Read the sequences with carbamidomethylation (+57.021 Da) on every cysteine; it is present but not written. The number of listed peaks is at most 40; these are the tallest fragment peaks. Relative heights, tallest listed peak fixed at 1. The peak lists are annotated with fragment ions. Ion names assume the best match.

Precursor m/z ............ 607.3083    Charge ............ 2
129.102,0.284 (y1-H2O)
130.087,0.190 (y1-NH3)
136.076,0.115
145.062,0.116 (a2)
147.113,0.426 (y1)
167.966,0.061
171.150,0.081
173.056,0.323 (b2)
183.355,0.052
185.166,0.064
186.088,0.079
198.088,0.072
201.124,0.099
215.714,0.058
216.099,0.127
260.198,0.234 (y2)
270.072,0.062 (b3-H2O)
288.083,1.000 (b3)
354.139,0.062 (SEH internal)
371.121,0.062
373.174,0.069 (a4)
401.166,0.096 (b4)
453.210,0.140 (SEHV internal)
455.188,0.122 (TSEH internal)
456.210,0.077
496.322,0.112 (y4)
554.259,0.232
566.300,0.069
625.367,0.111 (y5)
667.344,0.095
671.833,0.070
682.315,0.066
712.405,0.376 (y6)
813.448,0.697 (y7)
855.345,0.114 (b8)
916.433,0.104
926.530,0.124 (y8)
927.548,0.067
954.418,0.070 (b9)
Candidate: DGDLTSEHVIK - 0.99
Modified residues: none; Calculated mass: 1212.5986 Da; Precursor mass error: +2.8 ppm; Explained intensity: 74%; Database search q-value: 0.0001; Stretches of unproven order: D1-G2

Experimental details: Sample details: organism: Plasmodium falciparum; strain: NF54; extract: streptavidin pull-down of biotinylated proteins; method: nanoLC-MS/MS Orbitrap Exploris 480 DDA positive mode. Digestion protease: trypsin. Which fragmentation method? HCD.